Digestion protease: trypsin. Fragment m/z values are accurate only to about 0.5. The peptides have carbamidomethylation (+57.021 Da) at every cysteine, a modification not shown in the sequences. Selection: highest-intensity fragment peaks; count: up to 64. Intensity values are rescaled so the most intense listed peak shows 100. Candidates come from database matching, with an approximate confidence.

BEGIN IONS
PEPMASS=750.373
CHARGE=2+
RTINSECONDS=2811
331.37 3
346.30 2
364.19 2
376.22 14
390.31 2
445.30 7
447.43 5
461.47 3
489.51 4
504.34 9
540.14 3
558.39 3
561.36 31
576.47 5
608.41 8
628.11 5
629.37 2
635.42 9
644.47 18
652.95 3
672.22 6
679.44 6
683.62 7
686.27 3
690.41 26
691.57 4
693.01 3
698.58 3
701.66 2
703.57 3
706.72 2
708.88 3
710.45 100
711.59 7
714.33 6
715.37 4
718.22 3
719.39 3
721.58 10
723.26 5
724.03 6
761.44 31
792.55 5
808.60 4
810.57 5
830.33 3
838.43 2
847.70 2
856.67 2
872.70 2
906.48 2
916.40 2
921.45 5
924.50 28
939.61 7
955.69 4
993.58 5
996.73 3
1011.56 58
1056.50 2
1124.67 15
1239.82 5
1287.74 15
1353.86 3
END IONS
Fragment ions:
  376.22 b3
  390.31 y4
  447.43 y5
  461.47 a4
  489.51 b4
  504.34 y6
  558.39 b5-H2O
  561.36 y7
  576.47 b5
  635.42 y13-H2O 2+
  644.47 y13 2+
  690.41 y8
  691.57 y8 M+1
  721.58 b6-H2O
  761.44 y9
  792.55 b7-H2O
  810.57 b7
  906.48 y10-H2O
  924.50 y10
  939.61 b8
  993.58 y11-H2O
  996.73 b9
  1011.56 y11
  1124.67 y12
  1287.74 y13
  1353.86 b14
Putative peptide: LVYLSYAEGGGAGDK
Probability: 99%
Chemical formula: C67H102N16O23
Explained intensity: 57%
Bonds covered: 11 of 14
Stretches of unproven order: L1-V2, A12-D14